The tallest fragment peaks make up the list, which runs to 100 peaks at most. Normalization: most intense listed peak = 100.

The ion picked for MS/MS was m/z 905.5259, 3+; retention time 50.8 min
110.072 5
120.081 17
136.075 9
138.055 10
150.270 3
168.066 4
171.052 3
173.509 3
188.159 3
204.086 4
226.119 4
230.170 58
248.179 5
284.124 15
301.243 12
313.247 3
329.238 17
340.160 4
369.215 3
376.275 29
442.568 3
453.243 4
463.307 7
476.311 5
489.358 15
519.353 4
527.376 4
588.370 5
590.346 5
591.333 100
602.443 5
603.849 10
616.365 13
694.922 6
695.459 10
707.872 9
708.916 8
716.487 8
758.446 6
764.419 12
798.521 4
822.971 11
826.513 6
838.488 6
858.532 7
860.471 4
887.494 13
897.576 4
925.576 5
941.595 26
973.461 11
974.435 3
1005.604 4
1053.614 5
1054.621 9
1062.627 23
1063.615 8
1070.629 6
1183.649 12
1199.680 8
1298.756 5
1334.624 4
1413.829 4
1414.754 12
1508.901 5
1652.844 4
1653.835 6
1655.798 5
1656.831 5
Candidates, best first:
  (tmt)-VFDE(-h2o)FK(tmt)PLVEEPQNLIK(tmt) - good, 90%
Formula: C120[13C]12H207N24[15N]3O33
Precursor mass error: -3.8 ppm
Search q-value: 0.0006
From protein: Albumin (ALB, P02768)
Taxon: Homo sapiens
Ions assigned: 120.081 is imm F, 226.119 is int. PQ, 230.170 is cleaved tag, 301.243 is a1, 329.238 is b1, 340.160 is int. PQN, 376.275 is y1, 453.243 is int. PQNL, 476.311 is b2, 489.358 is y2, 591.333 is b3, 602.443 is y3, 603.849 is b6^2+, 616.365 is int. E(-h2o)FK(tmt), 708.916 is b8^2+, 716.487 is y4, 758.446 is b9^2+, 822.971 is b10^2+, 887.494 is b11^2+, 941.595 is y6, 1053.614 is y7-17, 1062.627 is y14^2+, 1070.629 is y7, 1199.680 is y8, 1298.756 is y9, 1508.901 is y11

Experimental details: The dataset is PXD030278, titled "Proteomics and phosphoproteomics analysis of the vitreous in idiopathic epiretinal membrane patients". Organism(s): Homo sapiens. Recorded for this sample: material: vitreous humor. Enzyme: trypsin. Data were collected with HCD fragmentation on Orbitrap Exploris 480.